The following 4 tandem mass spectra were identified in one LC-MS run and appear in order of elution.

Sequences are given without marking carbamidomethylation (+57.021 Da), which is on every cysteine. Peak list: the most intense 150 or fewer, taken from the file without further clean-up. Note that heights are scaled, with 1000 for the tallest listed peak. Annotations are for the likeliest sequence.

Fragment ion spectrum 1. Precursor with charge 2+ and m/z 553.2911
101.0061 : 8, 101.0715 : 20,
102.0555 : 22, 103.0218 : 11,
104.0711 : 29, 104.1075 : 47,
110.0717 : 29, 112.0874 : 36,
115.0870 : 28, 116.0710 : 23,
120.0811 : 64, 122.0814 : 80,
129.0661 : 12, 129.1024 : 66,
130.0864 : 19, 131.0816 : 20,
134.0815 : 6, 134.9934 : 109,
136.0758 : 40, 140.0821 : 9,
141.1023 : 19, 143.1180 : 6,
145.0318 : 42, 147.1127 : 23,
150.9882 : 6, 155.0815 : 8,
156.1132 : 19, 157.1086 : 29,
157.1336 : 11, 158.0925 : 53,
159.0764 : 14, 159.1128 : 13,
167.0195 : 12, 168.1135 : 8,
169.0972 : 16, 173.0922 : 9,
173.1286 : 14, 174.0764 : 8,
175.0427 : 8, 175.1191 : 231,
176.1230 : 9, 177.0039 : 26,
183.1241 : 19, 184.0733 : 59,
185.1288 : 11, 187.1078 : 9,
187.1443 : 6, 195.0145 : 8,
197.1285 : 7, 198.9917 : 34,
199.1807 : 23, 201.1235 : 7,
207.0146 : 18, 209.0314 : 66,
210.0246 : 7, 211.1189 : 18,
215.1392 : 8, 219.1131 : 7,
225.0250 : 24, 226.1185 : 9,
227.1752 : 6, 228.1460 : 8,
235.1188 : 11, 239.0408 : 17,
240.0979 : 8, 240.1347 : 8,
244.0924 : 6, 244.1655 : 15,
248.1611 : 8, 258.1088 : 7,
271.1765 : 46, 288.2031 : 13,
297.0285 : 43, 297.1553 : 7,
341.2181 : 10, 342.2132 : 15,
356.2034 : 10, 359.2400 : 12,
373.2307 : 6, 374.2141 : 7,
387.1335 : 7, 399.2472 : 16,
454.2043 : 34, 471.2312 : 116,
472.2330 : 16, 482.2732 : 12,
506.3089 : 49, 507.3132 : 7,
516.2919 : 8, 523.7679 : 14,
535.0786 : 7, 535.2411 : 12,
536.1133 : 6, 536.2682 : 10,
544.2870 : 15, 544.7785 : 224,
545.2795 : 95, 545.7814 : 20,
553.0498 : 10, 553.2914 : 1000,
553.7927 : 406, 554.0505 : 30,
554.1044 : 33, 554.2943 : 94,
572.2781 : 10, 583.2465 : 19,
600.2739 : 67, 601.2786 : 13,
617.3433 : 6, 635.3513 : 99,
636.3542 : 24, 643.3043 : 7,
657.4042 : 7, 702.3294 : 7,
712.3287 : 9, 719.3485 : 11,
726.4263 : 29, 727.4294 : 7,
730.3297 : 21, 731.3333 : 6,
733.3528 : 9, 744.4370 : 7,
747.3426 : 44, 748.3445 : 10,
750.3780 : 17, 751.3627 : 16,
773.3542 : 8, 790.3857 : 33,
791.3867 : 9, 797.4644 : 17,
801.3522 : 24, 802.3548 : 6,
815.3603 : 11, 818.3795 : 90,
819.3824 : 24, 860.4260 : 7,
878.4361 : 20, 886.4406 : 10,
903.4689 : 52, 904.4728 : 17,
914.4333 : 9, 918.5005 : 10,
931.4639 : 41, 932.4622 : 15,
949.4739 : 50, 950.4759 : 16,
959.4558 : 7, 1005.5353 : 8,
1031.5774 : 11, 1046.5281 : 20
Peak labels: 101.0715 = immonium Q, 102.0555 = immonium E, 112.0874 = immonium R-NH3, 120.0811 = immonium F, 157.1086 = y1-H2O, 157.1336 = internal AL-CO, 158.0925 = y1-NH3, 175.1191 = y1, 176.1230 = y1+i, 185.1288 = internal AL, 211.1189 = b2-NH3, 219.1131 = internal FA, 228.1460 = b2, 244.0924 = internal QD, 271.1765 = y2-NH3, 288.2031 = y2, 342.2132 = y3-NH3, 356.2034 = b3, 359.2400 = y3, 454.2043 = b4-NH3, 471.2312 = b4, 472.2330 = b4+i, 506.3089 = y4, 507.3132 = y4+i, 544.2870 = p-H2O^2, 544.7785 = p-NH3^2, 545.2795 = p-NH3^2+i, 545.7814 = p-NH3^2+2i, 553.2914 = p^2, 553.7927 = p^2+i, 554.2943 = p^2+2i, 572.2781 = a5, 583.2465 = b5-NH3, 600.2739 = b5, 601.2786 = b5+i, 617.3433 = y5-H2O, 635.3513 = y5, 636.3542 = y5+i, 719.3485 = a6, 733.3528 = y6-NH3, 747.3426 = b6, 748.3445 = b6+i, 750.3780 = y6, 790.3857 = a7, 791.3867 = a7+i, 801.3522 = b7-NH3, 802.3548 = b7-NH3+i, 818.3795 = b7, 819.3824 = b7+i, 860.4260 = y7-H2O, 878.4361 = y7, 903.4689 = a8, 904.4728 = a8+i, 914.4333 = b8-NH3, 931.4639 = b8, 932.4622 = b8+i, 949.4739 = y8, 950.4759 = y8+i
Peptide candidates:
1. RAQDEFALR (confidence 0.99)

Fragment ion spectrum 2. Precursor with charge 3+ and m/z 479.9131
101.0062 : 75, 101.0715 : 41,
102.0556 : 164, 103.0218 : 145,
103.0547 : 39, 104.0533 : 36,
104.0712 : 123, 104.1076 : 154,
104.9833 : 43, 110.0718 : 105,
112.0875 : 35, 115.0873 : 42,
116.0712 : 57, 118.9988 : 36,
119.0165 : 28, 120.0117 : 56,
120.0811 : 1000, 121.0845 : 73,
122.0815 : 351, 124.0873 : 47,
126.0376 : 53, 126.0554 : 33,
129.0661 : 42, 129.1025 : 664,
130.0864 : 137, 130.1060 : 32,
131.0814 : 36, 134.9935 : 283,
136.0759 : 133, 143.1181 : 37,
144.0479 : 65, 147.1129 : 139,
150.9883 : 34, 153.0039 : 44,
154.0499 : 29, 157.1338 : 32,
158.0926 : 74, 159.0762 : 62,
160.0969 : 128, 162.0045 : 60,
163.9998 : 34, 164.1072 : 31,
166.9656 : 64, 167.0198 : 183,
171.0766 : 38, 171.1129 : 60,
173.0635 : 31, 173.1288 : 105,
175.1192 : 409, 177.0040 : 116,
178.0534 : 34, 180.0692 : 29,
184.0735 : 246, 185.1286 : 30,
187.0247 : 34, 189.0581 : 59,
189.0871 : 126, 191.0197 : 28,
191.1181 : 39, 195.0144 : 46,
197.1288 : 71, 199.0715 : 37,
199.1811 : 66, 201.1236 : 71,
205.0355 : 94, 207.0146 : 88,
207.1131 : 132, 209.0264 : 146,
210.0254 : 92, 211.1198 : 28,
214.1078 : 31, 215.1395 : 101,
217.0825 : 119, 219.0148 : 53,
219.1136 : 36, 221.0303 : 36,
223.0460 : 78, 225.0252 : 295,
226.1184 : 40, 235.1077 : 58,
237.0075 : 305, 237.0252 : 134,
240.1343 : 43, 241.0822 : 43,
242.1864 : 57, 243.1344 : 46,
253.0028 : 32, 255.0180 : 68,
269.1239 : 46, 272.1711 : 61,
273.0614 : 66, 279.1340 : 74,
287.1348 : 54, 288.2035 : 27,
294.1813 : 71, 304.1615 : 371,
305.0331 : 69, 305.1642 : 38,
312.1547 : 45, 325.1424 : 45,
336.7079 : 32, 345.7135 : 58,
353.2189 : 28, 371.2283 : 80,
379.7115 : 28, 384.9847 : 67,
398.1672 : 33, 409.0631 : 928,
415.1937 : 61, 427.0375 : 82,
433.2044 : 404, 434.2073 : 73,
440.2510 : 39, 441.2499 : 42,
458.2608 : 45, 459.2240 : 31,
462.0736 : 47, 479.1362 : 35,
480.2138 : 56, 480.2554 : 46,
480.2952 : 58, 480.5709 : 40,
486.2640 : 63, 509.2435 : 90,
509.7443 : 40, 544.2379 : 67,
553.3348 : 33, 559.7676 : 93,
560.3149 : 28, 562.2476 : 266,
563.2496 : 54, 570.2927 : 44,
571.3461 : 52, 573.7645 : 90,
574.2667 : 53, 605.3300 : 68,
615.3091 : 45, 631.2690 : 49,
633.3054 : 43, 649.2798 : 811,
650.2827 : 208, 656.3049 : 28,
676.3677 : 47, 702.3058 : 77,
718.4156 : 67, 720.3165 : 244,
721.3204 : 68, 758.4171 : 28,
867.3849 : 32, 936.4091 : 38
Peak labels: 102.0556 = immonium E, 112.0875 = immonium R-NH3, 120.0811 = immonium F, 121.0845 = immonium F+i, 158.0926 = y1-NH3, 175.1192 = y1, 242.1864 = b2, 287.1348 = y2-NH3, 304.1615 = y2, 305.1642 = y2+i, 325.1424 = y5^2, 353.2189 = b3-H2O, 371.2283 = b3, 415.1937 = y3-H2O, 433.2044 = y3, 434.2073 = y3+i, 458.2608 = internal KELS, 544.2379 = y4-H2O, 553.3348 = b5-H2O, 562.2476 = y4, 563.2496 = y4+i, 571.3461 = b5, 631.2690 = y5-H2O, 649.2798 = y5, 650.2827 = y5+i, 702.3058 = y6-H2O, 718.4156 = b6, 720.3165 = y6, 721.3204 = y6+i, 867.3849 = y7, 936.4091 = y8-H2O
Peptide candidates:
1. LKELSFASEEER (confidence 0.98)

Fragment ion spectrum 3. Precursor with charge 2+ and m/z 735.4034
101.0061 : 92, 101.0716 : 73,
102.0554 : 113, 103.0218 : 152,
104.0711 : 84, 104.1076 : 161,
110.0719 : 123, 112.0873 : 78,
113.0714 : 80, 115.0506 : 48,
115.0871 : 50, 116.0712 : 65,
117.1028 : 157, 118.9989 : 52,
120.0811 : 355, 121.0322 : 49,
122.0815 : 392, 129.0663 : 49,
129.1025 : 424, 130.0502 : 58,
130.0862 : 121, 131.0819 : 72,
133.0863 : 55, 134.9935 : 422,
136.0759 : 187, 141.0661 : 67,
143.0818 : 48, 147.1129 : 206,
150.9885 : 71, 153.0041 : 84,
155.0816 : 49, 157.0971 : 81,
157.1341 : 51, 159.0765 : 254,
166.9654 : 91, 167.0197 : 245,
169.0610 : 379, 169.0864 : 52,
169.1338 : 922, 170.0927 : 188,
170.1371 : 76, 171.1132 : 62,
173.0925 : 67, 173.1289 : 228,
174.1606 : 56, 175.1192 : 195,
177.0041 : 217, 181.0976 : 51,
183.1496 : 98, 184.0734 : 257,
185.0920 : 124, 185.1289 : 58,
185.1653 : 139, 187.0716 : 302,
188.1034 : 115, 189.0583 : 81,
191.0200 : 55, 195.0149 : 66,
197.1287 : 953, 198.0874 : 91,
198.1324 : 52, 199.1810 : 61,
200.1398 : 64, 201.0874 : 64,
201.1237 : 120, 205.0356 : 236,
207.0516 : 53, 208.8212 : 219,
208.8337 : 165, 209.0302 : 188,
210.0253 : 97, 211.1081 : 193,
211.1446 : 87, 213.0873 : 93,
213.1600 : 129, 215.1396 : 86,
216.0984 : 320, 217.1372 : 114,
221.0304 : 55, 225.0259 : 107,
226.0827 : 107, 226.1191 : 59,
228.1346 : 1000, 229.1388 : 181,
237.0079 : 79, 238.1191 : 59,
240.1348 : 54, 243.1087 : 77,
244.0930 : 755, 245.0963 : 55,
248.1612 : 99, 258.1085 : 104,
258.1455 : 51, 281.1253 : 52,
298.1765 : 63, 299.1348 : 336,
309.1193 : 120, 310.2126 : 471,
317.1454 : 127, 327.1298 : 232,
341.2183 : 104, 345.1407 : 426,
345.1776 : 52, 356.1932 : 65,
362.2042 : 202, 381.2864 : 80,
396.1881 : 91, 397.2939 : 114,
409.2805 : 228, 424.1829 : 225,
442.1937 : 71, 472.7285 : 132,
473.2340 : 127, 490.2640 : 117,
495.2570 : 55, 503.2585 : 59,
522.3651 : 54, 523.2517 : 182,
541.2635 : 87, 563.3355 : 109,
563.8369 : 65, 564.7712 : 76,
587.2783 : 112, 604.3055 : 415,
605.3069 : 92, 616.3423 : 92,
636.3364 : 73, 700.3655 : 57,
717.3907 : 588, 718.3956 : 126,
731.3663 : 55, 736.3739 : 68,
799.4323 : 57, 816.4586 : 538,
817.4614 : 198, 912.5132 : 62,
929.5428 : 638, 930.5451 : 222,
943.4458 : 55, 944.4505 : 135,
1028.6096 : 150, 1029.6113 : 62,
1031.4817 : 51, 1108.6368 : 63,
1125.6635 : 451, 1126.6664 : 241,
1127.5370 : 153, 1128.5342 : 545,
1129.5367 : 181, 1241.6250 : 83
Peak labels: 101.0716 = immonium Q, 102.0554 = a1, 129.1025 = y1-H2O, 130.0502 = b1, 130.0862 = y1-NH3, 147.1129 = y1, 159.0765 = a2, 169.0610 = b2-H2O, 187.0716 = b2, 216.0984 = a3, 226.0827 = b3-H2O, 244.0930 = b3, 245.0963 = b3+i, 248.1612 = y2, 298.1765 = internal TPV, 310.2126 = internal PVI, 317.1454 = a4, 327.1298 = b4-H2O, 345.1407 = b4, 345.1776 = y3-NH3, 356.1932 = internal LNQ, 362.2042 = y3, 409.2805 = internal PVIV, 424.1829 = b5-H2O, 442.1937 = b5, 490.2640 = y4, 522.3651 = internal PVIVL, 523.2517 = b6-H2O, 541.2635 = b6, 563.3355 = y10^2, 563.8369 = y10^2+i, 587.2783 = y5-NH3, 604.3055 = y5, 605.3069 = y5+i, 636.3364 = b7-H2O, 700.3655 = y6-NH3, 717.3907 = y6, 718.3956 = y6+i, 799.4323 = y7-NH3, 816.4586 = y7, 817.4614 = y7+i, 912.5132 = y8-NH3, 929.5428 = y8, 930.5451 = y8+i, 1028.6096 = y9, 1029.6113 = y9+i, 1108.6368 = y10-NH3, 1125.6635 = y10, 1126.6664 = y10+i
Peptide candidates:
1. [Acetyl]-SGGTPVIVLNQNTK (confidence 0.99)
Probable second peptide in the scan: VQLPSPDDIAQER/2 at m/z 734.38, with 175.1192 = y1, 228.1346 = b2, 341.2183 = b3, 503.2585 = y4, 616.3423 = y5, 731.3663 = y6, 943.4458 = y8, 1127.5370 = y10

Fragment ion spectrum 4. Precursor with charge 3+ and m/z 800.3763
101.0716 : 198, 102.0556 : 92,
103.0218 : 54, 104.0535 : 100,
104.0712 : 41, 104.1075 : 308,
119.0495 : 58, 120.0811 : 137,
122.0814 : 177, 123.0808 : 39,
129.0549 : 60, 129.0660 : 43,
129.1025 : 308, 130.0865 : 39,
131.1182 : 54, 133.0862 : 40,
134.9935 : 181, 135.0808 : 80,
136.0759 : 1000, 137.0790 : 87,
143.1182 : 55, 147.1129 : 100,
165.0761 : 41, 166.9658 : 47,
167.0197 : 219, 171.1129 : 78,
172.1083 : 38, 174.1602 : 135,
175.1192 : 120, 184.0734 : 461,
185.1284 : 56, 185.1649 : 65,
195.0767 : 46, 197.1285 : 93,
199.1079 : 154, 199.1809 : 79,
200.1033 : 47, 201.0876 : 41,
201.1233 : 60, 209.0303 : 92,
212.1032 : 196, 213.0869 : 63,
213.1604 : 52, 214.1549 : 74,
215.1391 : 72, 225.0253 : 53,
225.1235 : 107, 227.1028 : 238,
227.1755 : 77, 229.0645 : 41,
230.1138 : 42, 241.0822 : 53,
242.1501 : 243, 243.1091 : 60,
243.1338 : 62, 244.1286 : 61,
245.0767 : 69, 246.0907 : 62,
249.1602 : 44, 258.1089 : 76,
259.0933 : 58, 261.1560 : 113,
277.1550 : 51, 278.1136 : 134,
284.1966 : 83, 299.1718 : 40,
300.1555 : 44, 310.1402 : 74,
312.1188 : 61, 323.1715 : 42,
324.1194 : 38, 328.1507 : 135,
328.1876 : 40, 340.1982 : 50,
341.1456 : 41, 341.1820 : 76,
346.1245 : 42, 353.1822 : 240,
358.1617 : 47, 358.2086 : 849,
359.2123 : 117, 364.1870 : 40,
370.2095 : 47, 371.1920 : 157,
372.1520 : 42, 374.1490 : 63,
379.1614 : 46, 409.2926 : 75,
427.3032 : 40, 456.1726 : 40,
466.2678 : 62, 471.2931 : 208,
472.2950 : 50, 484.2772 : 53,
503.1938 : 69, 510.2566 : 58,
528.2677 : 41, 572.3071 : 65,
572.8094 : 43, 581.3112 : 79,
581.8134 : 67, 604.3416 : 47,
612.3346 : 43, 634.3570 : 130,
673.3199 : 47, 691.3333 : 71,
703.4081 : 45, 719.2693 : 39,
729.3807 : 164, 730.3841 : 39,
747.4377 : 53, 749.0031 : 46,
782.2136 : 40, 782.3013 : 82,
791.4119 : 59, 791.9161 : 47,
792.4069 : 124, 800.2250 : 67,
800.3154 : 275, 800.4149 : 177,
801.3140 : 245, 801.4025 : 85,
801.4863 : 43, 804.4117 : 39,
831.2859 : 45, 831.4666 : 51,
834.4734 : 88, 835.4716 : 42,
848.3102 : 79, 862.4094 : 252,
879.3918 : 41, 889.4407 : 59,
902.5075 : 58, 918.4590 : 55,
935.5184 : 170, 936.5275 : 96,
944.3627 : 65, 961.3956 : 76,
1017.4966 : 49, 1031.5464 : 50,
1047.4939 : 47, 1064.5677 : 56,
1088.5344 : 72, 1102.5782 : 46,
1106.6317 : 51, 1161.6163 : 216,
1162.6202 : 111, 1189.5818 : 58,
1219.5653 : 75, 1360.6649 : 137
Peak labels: 101.0716 = immonium Q, 102.0556 = immonium E, 104.0535 = immonium M, 129.1025 = y1-H2O, 130.0865 = y1-NH3, 136.0759 = immonium Y, 137.0790 = immonium Y+i, 147.1129 = y1, 229.0645 = b2-NH3, 244.1286 = y2-NH3, 246.0907 = b2, 261.1560 = y2, 310.1402 = internal PET-H2O, 328.1507 = internal PET, 340.1982 = y3-H2O, 341.1456 = internal NPE, 341.1820 = y3-NH3, 346.1245 = internal ETD, 358.1617 = internal DEL, 358.2086 = y3, 359.2123 = y3+i, 364.1870 = internal SLY, 372.1520 = internal NQE, 374.1490 = b3, 471.2931 = y4, 472.2950 = y4+i, 503.1938 = b4, 528.2677 = internal PETSL, 572.3071 = y10-H2O^2, 572.8094 = y10-H2O^2+i, 581.3112 = y10^2, 581.8134 = y10^2+i, 634.3570 = y5, 691.3333 = internal PETSLY, 719.2693 = b6, 747.4377 = y6, 831.2859 = b7-NH3, 834.4734 = y7, 835.4716 = y7+i, 848.3102 = b7, 889.4407 = y15-H2O^2, 935.5184 = y8, 936.5275 = y8+i, 944.3627 = b8-NH3, 961.3956 = b8, 1064.5677 = y9, 1161.6163 = y10, 1162.6202 = y10+i
Peptide candidates:
1. MNQETDELYNPETSLYLPNK (confidence 0.99)

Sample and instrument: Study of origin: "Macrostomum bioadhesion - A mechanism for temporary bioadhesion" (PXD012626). The sample was sourced from Macrostomum lignano. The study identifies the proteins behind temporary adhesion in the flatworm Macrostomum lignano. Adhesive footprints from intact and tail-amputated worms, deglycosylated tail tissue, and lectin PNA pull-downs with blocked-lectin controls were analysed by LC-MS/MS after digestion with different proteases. Proteins were digested with trypsin. Mass spectrometer Q Exactive, fragmentation HCD.